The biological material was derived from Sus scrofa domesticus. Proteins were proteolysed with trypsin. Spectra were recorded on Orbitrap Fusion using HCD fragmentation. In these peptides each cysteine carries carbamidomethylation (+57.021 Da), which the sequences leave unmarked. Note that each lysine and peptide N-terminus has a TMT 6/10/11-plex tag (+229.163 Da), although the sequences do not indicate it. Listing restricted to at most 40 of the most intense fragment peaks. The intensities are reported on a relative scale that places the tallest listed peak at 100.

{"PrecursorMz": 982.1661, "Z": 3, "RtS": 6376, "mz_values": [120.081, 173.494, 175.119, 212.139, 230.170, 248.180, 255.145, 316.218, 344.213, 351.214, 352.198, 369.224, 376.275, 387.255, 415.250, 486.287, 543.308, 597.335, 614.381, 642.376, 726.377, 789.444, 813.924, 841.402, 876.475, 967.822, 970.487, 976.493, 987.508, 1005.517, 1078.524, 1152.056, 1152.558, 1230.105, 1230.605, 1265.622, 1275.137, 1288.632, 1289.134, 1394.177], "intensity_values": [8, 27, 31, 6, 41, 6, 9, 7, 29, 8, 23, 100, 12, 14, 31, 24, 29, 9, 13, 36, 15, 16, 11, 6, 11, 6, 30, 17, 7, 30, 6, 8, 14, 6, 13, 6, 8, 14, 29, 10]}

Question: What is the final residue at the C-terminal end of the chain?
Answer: R (arginine).

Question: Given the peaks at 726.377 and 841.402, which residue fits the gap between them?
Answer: The spacing of 115.025 matches aspartate (D), whose residue mass is 115.027.

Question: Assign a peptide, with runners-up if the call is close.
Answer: NAAGVFSEPSESTGAITVRDEVEPPR
Conf.: 0.99

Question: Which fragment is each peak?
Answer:
120.08: F immonium
175.12: y1
230.17: intact tag
255.15: y2-NH3
316.22: a1
344.21: b1
351.21: y3-H2O
352.20: y3-NH3
369.22: y3
387.26: a2
415.25: b2
486.29: b3
543.31: b4
597.34: y5
614.38: a5
642.38: b5
726.38: y6
789.44: b6
813.92: y15++
841.40: y7
876.48: b7
970.49: y18++
976.49: precursor-NH3+++
987.51: b8-H2O
1005.52: b8
1078.52: y20++
1152.06: y21++
1152.56: y21++ 13C
1230.11: y23++
1230.61: y23++ 13C
1265.62: y24++
1288.63: b23++
1289.13: b23++ 13C

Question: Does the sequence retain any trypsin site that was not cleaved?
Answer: 1 (after R19).

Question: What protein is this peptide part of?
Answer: Titin (A0A480SN35), residues 17292 to 17317; number of other genes with the same peptide: 19.

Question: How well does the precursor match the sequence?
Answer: That is an error of -0.4 ppm, since the calculated m/z is 982.1665.